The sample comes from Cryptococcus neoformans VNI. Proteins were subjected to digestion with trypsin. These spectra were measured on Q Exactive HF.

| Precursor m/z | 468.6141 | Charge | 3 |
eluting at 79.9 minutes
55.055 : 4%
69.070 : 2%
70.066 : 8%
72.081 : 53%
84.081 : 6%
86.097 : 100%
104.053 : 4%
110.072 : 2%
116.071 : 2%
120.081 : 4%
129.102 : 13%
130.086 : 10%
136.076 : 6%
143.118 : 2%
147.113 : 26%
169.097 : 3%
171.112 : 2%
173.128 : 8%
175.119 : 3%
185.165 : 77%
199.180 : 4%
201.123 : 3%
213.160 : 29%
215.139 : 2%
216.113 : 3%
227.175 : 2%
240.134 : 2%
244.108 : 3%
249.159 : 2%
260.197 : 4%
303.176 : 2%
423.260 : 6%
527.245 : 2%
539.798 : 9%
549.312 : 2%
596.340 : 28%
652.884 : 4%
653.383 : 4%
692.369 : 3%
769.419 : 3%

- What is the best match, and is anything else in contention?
  #1 VIIGVDRLDYIK (0.99)

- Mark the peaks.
  - 72.081: imm(V)
- 84.081: imm(K-NH3)
- 86.097: imm(L/I)
- 129.102: y1-H2O
- 130.086: y1-NH3
- 136.076: imm(Y)
- 143.118: internal IG-CO
- 147.113: y1
- 171.112: internal IG
- 185.165: a2
- 199.180: internal II-CO
- 213.160: b2
- 227.175: internal II
- 260.197: y2
- 423.260: y3
- 539.798: y9^2+
- 596.340: y10^2+
- 652.884: y11^2+
- 653.383: y11^2+ isotope

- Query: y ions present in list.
  y1, y2, y3, y9, y10 and y11.

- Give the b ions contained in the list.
  b2.

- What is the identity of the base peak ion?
  m/z 86.097 corresponds to imm(L/I), i.e. the immonium ion of leucine or isoleucine.

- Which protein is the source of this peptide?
  alpha,alpha-trehalose-phosphate synthase (UDP-forming) (CNAG_05292, J9VJZ1), residues 409 to 420.